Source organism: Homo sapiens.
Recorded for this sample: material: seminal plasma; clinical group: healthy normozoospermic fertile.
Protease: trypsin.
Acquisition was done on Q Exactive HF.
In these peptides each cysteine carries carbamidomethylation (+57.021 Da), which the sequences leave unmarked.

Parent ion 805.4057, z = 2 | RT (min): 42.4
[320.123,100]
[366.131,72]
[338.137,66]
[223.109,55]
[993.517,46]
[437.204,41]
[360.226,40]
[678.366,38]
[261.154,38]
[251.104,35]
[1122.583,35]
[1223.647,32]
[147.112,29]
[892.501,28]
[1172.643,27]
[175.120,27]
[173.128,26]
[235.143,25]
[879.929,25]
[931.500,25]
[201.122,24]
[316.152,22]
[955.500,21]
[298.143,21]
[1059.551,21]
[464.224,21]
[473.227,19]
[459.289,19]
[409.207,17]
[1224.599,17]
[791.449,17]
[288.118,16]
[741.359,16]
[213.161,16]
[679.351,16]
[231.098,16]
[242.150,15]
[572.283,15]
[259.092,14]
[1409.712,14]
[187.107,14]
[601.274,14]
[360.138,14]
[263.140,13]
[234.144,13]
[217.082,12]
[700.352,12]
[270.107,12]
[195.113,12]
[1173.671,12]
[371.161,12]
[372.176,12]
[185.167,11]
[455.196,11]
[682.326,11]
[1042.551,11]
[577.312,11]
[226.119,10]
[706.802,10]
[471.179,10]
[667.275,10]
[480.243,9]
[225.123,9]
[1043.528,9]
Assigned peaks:
| m/z | ion |
|---|---|
| 175.120 | y1 +R |
| 464.224 | y3 +SW(ox) |
| 577.312 | y4 +I |
| 678.366 | y5 +T |
| 791.449 | y6 +I |
| 892.501 | y7 +T |
| 993.517 | y8 +T |
| 1122.583 | y9 +E |
| 1223.647 | y10 +T |
| 1409.712 | y12 +DA |
| 201.122 | b2 +VT |
| 316.152 | b3 +D |
| 298.143 | b3-H2O |
| 173.128 | a2 |
| 288.118 | int TDA |
Call: VTDATETTITISW(ox)R - 0.75